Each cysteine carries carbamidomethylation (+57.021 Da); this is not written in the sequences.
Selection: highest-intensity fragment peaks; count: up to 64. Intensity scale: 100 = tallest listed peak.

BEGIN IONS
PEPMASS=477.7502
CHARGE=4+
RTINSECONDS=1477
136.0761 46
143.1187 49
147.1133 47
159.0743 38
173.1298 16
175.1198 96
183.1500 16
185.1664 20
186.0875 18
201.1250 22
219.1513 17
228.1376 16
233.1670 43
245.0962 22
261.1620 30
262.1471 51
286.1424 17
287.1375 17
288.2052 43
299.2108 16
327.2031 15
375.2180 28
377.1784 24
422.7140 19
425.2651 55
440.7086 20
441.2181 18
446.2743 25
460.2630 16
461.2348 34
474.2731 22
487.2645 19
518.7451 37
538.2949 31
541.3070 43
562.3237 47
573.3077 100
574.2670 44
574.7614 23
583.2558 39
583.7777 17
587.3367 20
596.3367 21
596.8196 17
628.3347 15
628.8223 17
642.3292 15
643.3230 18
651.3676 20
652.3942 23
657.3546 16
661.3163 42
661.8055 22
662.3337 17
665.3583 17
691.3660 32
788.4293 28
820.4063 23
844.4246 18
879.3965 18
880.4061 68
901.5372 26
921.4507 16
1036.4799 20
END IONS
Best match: IFVGGIK[+27.9949]EDTEEHHLR (45%); or LFVGGIK[+27.9949]EDTEEHHLR (45%)
Annotation, taking the likeliest candidate: 175.1198 -> y1 | 228.1376 -> GGI internal | 233.1670 -> a2 | 261.1620 -> b2 | 288.2052 -> y2 | 327.2031 -> GIK[+27.9949] internal | 425.2651 -> y3 | 461.2348 -> y7++ | 474.2731 -> b5 | 518.7451 -> y8++ | 562.3237 -> y4 | 574.2670 -> y9-H2O++ | 574.7614 -> y9-NH3++ | 583.2558 -> y9++ | 661.3163 -> y10++ | 691.3660 -> y5 | 820.4063 -> y6 | 921.4507 -> y7 | 1036.4799 -> y8

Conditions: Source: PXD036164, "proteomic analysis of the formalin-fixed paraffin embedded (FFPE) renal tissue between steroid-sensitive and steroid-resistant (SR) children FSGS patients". The material is from Homo sapiens. Digestion: trypsin. The spectra come from Q Exactive HF, and fragmentation was by HCD.